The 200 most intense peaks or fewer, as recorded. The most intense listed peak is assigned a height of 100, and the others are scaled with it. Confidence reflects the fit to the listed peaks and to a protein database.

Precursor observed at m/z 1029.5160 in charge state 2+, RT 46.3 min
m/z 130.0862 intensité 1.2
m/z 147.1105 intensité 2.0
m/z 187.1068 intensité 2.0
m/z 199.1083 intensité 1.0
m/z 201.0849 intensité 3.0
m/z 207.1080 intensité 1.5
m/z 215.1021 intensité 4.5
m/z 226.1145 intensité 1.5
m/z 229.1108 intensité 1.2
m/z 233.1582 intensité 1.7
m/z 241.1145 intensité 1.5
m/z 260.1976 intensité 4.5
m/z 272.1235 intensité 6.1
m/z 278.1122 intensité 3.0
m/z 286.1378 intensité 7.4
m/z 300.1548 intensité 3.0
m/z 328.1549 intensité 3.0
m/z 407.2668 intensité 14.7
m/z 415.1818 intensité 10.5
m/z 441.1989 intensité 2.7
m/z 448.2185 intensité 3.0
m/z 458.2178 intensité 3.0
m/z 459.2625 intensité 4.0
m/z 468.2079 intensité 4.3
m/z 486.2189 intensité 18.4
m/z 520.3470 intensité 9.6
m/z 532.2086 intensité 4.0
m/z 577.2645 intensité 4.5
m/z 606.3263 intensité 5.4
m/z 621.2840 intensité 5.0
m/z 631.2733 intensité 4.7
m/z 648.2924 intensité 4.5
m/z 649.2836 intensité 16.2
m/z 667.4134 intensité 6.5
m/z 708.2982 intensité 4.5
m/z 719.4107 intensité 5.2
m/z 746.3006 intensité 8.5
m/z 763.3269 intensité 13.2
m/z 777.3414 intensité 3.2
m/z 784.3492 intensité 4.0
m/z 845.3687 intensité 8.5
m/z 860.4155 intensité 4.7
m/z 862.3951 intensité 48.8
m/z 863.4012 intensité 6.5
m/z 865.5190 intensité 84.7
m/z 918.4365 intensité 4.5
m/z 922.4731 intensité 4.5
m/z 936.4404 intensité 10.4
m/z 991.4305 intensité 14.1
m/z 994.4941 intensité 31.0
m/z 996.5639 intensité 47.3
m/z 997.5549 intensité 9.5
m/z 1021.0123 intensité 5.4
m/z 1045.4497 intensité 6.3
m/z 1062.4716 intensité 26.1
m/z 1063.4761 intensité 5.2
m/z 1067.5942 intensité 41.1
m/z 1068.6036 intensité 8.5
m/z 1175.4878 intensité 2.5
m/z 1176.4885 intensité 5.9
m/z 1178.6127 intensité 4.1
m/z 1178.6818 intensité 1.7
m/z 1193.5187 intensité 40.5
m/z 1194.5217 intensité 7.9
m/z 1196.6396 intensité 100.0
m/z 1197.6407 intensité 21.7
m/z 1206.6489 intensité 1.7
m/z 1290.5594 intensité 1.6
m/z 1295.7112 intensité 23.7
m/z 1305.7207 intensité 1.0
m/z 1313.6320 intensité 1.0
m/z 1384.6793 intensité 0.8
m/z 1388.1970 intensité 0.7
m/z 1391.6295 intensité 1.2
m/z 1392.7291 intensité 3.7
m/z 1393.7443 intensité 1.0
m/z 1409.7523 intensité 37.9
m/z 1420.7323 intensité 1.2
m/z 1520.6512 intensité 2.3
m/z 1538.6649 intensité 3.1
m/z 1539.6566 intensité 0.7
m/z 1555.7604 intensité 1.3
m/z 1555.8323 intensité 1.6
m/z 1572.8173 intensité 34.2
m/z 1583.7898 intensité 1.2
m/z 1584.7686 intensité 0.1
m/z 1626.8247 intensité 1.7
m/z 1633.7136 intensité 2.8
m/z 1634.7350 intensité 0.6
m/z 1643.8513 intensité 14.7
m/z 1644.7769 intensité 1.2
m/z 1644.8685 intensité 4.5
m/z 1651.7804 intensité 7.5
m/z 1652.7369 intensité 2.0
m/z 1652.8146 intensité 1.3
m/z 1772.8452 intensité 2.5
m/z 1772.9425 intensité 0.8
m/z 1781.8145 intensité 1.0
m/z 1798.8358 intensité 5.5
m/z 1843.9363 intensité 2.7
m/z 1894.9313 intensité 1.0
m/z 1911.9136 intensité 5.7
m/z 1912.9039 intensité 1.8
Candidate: DVAEAYNVEAMPTFLFIK
Match probability: 99%
Formula: C96H144N20O28S; Precursor error: -0.3 ppm; Bond coverage: 16 of 17; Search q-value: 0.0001; Neutral mass: 2057.017 Da
Interpreted peaks:
m/z 130.0862: y_1-NH3
m/z 147.1105: y_1
m/z 187.1068: a_2
m/z 199.1083: int PT
m/z 215.1021: b_2
m/z 260.1976: y_2
m/z 272.1235: int AEA
m/z 278.1122: int YN
m/z 286.1378: b_3
m/z 300.1548: int VAE
m/z 407.2668: y_3
m/z 415.1818: b_4
m/z 448.2185: int AYNV
m/z 459.2625: int PTFL
m/z 468.2079: b_5-H2O
m/z 486.2189: b_5
m/z 520.3470: y_4
m/z 606.3263: int PTFLF
m/z 621.2840: a_6
m/z 631.2733: b_6-H2O
m/z 649.2836: b_6
m/z 667.4134: y_5
m/z 719.4107: int PTFLFI
m/z 746.3006: b_7-NH3
m/z 763.3269: b_7
m/z 845.3687: b_8-NH3
m/z 862.3951: b_8
m/z 863.4012: b_8 13C
m/z 865.5190: y_7
m/z 922.4731: y_16²⁺
m/z 991.4305: b_9
m/z 996.5639: y_8
m/z 1021.0123: prec-NH3²⁺
m/z 1045.4497: b_10-NH3
m/z 1062.4716: b_10
m/z 1063.4761: b_10 13C
m/z 1067.5942: y_9
m/z 1068.6036: y_9 13C
m/z 1175.4878: b_11-H2O
m/z 1176.4885: b_11-NH3
m/z 1178.6127: y_10-H2O
m/z 1193.5187: b_11
m/z 1194.5217: b_11 13C
m/z 1196.6396: y_10
m/z 1197.6407: y_10 13C
m/z 1290.5594: b_12
m/z 1295.7112: y_11
m/z 1391.6295: b_13
m/z 1392.7291: y_12-NH3
m/z 1393.7443: y_12-NH3 13C
m/z 1409.7523: y_12
m/z 1520.6512: b_14-H2O
m/z 1538.6649: b_14
m/z 1539.6566: b_14 13C
m/z 1572.8173: y_13
m/z 1626.8247: y_14-NH3
m/z 1643.8513: y_14
m/z 1644.8685: y_14 13C
m/z 1651.7804: b_15
m/z 1781.8145: b_16-NH3
m/z 1798.8358: b_16
m/z 1843.9363: y_16
m/z 1911.9136: b_17
m/z 1912.9039: b_17 13C

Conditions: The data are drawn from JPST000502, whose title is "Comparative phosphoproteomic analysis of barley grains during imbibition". Conditions of this sample: organism: Hordeum vulgare; strain: Golden Promise; material: embryo; extract: phosphopeptide enrichment (HAMMOC, titania). Enzyme: trypsin. The instrument used was TripleTOF 5600.